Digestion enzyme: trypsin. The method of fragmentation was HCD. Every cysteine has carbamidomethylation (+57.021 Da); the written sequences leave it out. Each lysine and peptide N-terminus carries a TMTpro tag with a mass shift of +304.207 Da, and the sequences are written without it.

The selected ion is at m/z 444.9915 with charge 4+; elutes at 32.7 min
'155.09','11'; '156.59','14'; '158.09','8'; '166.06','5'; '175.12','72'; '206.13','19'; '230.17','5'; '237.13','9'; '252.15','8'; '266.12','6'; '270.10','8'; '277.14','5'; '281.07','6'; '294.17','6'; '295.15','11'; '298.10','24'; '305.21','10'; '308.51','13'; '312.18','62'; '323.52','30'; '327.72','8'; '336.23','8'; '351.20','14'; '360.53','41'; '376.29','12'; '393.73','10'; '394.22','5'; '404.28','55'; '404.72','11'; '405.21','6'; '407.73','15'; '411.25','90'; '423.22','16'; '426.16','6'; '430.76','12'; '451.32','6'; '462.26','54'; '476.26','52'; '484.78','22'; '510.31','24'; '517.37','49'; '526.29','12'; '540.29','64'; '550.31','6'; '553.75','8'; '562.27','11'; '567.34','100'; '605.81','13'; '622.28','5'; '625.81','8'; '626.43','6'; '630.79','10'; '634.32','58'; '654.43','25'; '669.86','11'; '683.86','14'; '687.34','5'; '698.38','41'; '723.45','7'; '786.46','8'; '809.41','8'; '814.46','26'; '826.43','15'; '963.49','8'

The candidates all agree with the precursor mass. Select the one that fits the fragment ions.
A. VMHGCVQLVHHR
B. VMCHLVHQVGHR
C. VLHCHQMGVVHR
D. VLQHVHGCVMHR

Candidate C. How many b and y ions match? 5 for A, 5 for B, 26 for C and 7 for D.

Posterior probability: 0.99
Peak labels: 567.34 = y5, 411.25 = y3, 175.12 = y1, 540.29 = b6^2, 312.18 = y2, 634.32 = b8^2, 404.28 = b1, 476.26 = b5^2, 517.37 = b2, 360.53 = b6^3, 698.38 = y6, 814.46 = b4, 654.43 = b3, 510.31 = y4, 298.10 = HC internal, 206.13 = y3^2, 423.22 = b8^3, 407.73 = b4^2, 826.43 = y7, 156.59 = y2^2, 683.86 = b9^2, 605.81 = b7^2, 376.29 = a1, 295.15 = y2-17, 562.27 = y9^2, 630.79 = y10^2, 305.21 = whole tag, 237.13 = VH internal, 625.81 = b8-17^2, 270.10 = HC-28 internal, 963.49 = y8, 327.72 = b3^2, 809.41 = y7-17, 553.75 = y9-17^2, 158.09 = y1-17, 786.46 = a4, 426.16 = CHQ internal, 550.31 = y5-17, 266.12 = HQ internal, 626.43 = a3, 405.21 = y7-17^2, 294.17 = y2-18, 394.22 = y3-17, 622.28 = y10-17^2, 687.34 = y11^2